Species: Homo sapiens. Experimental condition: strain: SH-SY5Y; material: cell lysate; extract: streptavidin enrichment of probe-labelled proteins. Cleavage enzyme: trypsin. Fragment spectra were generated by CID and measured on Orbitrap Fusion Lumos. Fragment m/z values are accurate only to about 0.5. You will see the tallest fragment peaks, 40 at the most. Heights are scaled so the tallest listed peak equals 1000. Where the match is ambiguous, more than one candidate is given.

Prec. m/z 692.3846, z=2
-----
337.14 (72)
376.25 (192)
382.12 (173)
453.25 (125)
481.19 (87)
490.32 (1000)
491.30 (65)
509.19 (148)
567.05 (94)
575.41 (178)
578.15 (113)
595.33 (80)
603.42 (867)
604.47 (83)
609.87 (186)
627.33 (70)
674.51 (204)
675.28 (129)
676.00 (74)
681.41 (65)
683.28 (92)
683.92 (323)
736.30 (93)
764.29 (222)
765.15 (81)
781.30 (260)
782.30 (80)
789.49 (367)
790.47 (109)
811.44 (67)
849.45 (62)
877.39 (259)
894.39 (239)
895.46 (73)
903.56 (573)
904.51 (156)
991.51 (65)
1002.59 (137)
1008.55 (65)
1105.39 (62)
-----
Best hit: YAFVNWINK(tmt) - confident, 99%
Modifications: a TMT 6/10/11-plex tag on K9; Elemental formula: C65[13C]4H99N14[15N]O15; Monoisotopic mass: 1382.7550 Da; Precursor mass error: -0.2 ppm; Share of listed intensity explained: 78%; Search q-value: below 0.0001; Order not fixed by the main ion series: Y1-A2
Peak labels: y1 at 376.25, b3 at 382.12, a4 at 453.25, b4 at 481.19, y2 at 490.32, y2 M+1 at 491.30, y7(2+) at 575.41, b5-NH3 at 578.15, b5 at 595.33, y3 at 603.42, y3 M+1 at 604.47, precursor-H2O(2+) at 683.28, b6-NH3 at 764.29, b6-NH3 M+1 at 765.15, b6 at 781.30, b6 M+1 at 782.30, y4 at 789.49, y4 M+1 at 790.47, b7-NH3 at 877.39, b7 at 894.39, b7 M+1 at 895.46, y5 at 903.56, y5 M+1 at 904.51, b8-NH3 at 991.51, y6 at 1002.59, b8 at 1008.55